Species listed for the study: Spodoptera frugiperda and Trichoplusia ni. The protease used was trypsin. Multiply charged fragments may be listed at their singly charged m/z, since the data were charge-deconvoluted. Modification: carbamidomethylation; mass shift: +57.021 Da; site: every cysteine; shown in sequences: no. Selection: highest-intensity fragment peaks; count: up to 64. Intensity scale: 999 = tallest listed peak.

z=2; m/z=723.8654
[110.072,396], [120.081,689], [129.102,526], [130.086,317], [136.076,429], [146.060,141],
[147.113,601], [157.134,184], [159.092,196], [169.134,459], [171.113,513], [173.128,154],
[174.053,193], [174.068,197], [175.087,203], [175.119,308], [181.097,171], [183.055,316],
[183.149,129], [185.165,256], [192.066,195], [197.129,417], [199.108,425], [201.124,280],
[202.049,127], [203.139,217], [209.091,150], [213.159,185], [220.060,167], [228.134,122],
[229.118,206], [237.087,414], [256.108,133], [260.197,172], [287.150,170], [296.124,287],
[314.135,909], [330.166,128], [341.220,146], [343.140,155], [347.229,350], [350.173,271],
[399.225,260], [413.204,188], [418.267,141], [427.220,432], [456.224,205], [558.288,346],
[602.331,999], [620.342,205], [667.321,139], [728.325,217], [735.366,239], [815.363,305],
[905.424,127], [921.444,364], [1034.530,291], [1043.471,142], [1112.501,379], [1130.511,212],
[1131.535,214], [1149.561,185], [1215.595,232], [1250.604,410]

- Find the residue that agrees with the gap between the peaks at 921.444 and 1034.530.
  A residue mass of 113.084, that of leucine or isoleucine (L/I), matches the observed gap of 113.086.

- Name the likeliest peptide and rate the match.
  VPTDLWDW[Oxidation]ASLK - 0.90

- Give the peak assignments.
  y1 +K = 147.113; y2 +L = 260.197; y3 +S = 347.229; y4 +A = 418.267; y5 +W[Oxidation] = 620.342; y6 +D = 735.366; y7 +W = 921.444; y8 +L = 1034.530; y9 +D = 1149.561; y10 +T = 1250.604; b2 +VP = 197.129; b4 +TD = 413.204; y1-H2O = 129.102; y1-NH3 = 130.086; y5-H2O = 602.331; a2 = 169.134; internal PTD-H2O = 296.124; internal PTD = 314.135; internal TDL = 330.166; internal PTDL = 427.220; internal PTDLWD = 728.325; imm. W = 159.092

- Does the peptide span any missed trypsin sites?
  It has none.